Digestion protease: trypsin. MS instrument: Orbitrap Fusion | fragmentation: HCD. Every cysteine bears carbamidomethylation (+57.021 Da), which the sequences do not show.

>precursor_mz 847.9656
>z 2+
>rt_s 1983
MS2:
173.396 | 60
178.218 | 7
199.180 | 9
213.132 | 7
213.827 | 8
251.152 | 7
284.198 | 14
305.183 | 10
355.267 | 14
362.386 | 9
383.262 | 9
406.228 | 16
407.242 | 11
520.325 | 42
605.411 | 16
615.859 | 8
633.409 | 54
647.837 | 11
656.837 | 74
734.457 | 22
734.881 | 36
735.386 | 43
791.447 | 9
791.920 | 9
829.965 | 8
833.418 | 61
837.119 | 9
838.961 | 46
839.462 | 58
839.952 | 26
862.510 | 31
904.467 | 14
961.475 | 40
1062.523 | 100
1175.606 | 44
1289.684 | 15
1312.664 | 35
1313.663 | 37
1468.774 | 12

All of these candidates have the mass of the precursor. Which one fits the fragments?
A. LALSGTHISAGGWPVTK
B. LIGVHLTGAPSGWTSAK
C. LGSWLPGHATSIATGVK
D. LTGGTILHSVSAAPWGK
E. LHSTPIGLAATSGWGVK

B
Matched fragment ions of the b and y series: 0 for A, 15 for B, 0 for C, 0 for D and 1 for E.

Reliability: 0.99
Annotated peaks: 1062.523: y11+, 656.837: y13++, 833.418: y8+, 839.462: precursor-NH3++, 633.409: b6+, 838.961: precursor-H2O++, 1175.606: y12+, 735.386: y15++ M+1, 520.325: b5+, 961.475: y10+, 1313.663: y13+ M+1, 734.881: y15++, 1312.664: y13+, 862.510: b9+, 734.457: b7+, 605.411: a6+, 406.228: y4+, 284.198: b3+, 407.242: int(IGVH), 647.837: y13-H2O++, 305.183: y3+, 383.262: b4+, 199.180: a2+, 251.152: int(HL)